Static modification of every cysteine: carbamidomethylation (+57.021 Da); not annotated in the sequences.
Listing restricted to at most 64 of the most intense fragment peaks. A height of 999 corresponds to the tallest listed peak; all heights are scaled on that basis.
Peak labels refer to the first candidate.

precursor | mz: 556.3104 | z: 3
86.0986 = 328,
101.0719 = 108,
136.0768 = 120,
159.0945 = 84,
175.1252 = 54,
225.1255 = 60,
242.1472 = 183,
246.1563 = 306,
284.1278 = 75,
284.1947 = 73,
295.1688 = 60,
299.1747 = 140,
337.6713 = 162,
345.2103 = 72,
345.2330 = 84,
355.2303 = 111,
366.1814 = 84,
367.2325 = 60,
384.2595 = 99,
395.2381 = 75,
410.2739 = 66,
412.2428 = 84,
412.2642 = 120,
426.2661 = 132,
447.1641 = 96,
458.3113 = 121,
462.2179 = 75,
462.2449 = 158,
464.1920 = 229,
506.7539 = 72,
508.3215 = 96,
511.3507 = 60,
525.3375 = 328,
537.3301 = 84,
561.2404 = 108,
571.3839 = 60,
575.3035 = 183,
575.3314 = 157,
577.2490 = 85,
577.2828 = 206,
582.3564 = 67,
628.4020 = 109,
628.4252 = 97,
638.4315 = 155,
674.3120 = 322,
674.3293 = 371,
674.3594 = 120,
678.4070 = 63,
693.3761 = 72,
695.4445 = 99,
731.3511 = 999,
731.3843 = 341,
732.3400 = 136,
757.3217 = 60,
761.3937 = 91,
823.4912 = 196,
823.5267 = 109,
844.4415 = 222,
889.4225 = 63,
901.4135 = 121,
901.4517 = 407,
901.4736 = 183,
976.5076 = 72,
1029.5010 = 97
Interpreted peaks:
| m/z | ion |
|---|---|
| 464.1920 | y3 +CER |
| 577.2828 | y4 +L |
| 674.3293 | y5 +P |
| 337.6713 | y5++ |
| 731.3511 | y6 +G |
| 366.1814 | y6++ |
| 844.4415 | y7 +L |
| 901.4517 | y8 +G |
| 1029.5010 | y9 +Q |
| 242.1472 | b2 +LQ |
| 355.2303 | b3 +L |
| 426.2661 | b4 +A |
| 525.3375 | b5 +V |
| 638.4315 | b6 +L |
| 823.4912 | b8 +QG |
| 447.1641 | y3-NH3 |
| 506.7539 | y9-NH3++ |
| 225.1255 | b2-NH3 |
| 508.3215 | b5-NH3 |
| 284.1947 | int(LAV) |
| 86.0986 | L/I immonium |
| 101.0719 | Q immonium |
Peptide call: LQLAVLQGLGPLCER
Probability correct: 90%
Modifications: only the fixed ones; Calculated mass: 1665.9236 Da; Precursor error: -8.5 ppm; Matched intensity: 50%; Cleavages seen: 11 of 14; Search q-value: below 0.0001; Source protein: TELO2-interacting protein 1 homolog (TTI1, O43156); Protein positions: 982-996; Precursor neutral mass: 1665.909 Da; Order not shown by the fragments: L1-Q2, C13-R15

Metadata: The sample material stems from Homo sapiens. Recorded for this sample: material: induced pluripotent stem cells; strain: 32R1-P32. Peptides were generated by digestion with trypsin. Instrument used: TripleTOF 5600.